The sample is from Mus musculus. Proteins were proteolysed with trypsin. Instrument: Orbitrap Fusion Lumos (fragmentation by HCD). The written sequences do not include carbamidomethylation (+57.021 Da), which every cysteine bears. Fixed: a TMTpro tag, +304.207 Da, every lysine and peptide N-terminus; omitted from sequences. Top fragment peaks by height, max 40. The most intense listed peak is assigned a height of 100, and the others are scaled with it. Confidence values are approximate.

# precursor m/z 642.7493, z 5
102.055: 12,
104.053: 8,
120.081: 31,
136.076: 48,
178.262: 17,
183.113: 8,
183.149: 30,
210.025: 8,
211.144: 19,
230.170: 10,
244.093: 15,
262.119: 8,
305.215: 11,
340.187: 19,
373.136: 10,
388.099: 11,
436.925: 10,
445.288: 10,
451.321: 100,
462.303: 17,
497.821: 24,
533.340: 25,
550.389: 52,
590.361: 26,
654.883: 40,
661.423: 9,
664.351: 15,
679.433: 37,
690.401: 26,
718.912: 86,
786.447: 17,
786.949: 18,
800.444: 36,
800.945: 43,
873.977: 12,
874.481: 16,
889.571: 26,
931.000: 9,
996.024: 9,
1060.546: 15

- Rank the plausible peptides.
  WKAANEAGYFNEEMAPIEVK [0.99]

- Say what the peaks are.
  {"102.055": "imm E", "104.053": "imm M", "120.081": "imm F", "136.076": "imm Y", "183.149": "int. PI-CO", "211.144": "int. PI", "244.093": "int. NE", "262.119": "int. FN", "305.215": "tag ion", "340.187": "int. PIE", "373.136": "int. NEE", "445.288": "y5²⁺", "451.321": "y1", "462.303": "b2²⁺", "497.821": "b3²⁺", "533.340": "b4²⁺", "550.389": "y2", "590.361": "b5²⁺", "654.883": "b6²⁺", "661.423": "y3-H2O", "679.433": "y3", "690.401": "b7²⁺", "718.912": "b8²⁺", "800.444": "b9²⁺", "800.945": "b9²⁺ iso1", "873.977": "b10²⁺", "874.481": "b10²⁺ iso1", "889.571": "y5", "931.000": "b11²⁺"}

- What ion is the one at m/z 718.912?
  Identity of m/z 718.912: b8²⁺ - the first 8 residues (WKAANEAG), charge 2+.